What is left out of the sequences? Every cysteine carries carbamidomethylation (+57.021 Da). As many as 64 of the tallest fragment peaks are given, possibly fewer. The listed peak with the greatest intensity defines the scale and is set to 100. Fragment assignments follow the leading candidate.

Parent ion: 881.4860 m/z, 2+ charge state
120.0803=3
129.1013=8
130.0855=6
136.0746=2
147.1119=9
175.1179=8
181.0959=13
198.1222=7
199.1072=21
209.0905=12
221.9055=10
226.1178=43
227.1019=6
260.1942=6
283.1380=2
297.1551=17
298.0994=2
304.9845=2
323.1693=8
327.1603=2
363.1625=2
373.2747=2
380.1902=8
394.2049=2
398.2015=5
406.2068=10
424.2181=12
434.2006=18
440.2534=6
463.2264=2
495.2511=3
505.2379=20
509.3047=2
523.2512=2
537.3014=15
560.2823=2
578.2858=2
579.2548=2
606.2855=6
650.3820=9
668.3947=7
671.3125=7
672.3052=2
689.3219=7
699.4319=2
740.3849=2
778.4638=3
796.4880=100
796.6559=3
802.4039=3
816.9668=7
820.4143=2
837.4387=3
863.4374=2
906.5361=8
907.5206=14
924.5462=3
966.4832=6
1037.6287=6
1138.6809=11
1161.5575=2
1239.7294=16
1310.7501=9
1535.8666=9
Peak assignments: 147.1119 = y1 +K, 260.1942 = y2 +L, 373.2747 = y3 +I, 699.4319 = y6 +PTQ, 796.4880 = y7 +P, 924.5462 = y8 +Q, 1037.6287 = y9 +L, 1138.6809 = y10 +T, 1239.7294 = y11 +T, 1310.7501 = y12 +A, 1535.8666 = y14 +PQ, 816.9668 = y15 2+ +P, 227.1019 = b2 +EP, 523.2512 = b5 +PQA, 966.4832 = b9, 129.1013 = y1-H2O, 130.0855 = y1-NH3, 778.4638 = y7-H2O, 906.5361 = y8-H2O, 907.5206 = y8-NH3, 209.0905 = b2-H2O, 434.2006 = b4-H2O, 505.2379 = b5-H2O, 606.2855 = b6-H2O, 820.4143 = b8-H2O, 199.1072 = a2, 495.2511 = a5, 198.1222 = internal PQ-CO, 226.1178 = internal PQ, 297.1551 = internal PQA, 323.1693 = internal PPQ, 394.2049 = internal PPQA, 398.2015 = internal PQAT, 424.2181 = internal QPPT, 537.3014 = internal PPTQI, 650.3820 = internal PPTQIL
Suggested sequence: EPPQATTLQPPTQILK
Estimated confidence: high, 99%
Modified residues: none | Monoisotopic mass: 1760.9672 Da | Protein's organism: Mus musculus

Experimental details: Source species: Mus musculus. Experimental condition: material: male germ cells; fraction: fraction 3. Protease used: trypsin. Acquired on Q Exactive HF with HCD.